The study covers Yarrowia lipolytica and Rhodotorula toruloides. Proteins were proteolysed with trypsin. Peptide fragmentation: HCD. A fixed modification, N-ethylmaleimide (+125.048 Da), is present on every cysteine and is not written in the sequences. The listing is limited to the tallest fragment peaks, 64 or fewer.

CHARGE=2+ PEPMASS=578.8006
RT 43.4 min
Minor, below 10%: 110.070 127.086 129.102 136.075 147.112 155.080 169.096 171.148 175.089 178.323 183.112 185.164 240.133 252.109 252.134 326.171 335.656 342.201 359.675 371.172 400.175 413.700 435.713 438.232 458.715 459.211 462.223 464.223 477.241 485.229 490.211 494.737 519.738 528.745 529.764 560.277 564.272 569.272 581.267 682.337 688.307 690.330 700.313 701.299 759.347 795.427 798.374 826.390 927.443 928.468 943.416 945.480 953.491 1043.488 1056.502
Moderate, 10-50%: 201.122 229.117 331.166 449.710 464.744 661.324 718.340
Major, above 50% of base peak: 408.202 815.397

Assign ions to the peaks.
477.241 y(4)
564.272 y(5)
661.324 y(6)
331.166 y(6)²⁺
718.340 y(7)
359.675 y(7)²⁺
815.397 y(8)
408.202 y(8)²⁺
464.744 y(9)²⁺
229.117 b(2)
342.201 b(3)
798.374 y(8)-NH3
201.122 a(2)
127.086 int(PG-CO)
155.080 int(PG)
252.134 int(PGP)
326.171 int(DLP)

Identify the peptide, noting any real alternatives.
LDLPGPSTNSR
Reliability: 99%
Close rivals: none in contention

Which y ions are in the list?
y4, y5, y6, y7, y8 and y9.

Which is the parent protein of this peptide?
Mon2 C-terminal domain-containing protein (FGENESH: predicted gene_15.88, A0A0K3CUK1, Rhodotorula toruloides), residues 1310 to 1320.

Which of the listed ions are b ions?
b2 and b3.